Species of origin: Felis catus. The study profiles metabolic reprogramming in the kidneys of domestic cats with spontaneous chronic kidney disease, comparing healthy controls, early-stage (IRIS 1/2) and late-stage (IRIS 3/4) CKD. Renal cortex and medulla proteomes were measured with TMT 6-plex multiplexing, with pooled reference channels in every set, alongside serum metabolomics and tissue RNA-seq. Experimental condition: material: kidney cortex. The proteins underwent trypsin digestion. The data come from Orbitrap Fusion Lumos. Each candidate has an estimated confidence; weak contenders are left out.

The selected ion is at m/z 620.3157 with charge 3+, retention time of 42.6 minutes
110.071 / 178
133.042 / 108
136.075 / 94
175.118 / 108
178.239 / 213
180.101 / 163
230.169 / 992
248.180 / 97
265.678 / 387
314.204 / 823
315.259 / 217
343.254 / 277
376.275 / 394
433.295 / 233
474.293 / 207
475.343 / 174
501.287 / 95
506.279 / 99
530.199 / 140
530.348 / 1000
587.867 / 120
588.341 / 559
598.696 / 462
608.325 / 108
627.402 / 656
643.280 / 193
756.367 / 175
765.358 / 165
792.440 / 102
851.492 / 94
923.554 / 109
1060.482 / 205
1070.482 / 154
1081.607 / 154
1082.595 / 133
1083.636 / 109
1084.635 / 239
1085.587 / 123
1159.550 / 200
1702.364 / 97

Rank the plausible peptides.
1. NYDHILSTGC(cam)APPGK(tmt) (99%)

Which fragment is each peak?
376.28 [y1]; 433.30 [y2]; 530.35 [y3]; 265.68 [y3^2+]; 627.40 [y4]; 314.20 [y4^2+]; 530.20 [b4]; 643.28 [b5]; 756.37 [b6]; 110.07 [immonium H]; 133.04 [immonium C(cam)]; 136.08 [immonium Y]; 230.17 [intact tag]

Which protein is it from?
Glycine N-methyltransferase (GNMT, A0ABI8AG15), residues 192 to 206.

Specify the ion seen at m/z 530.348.
m/z 530.348, ion y3, the last 3 residues (PGK), charge 1+.

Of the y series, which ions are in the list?
y1, y2, y3 and y4.

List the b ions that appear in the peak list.
b4, b5 and b6.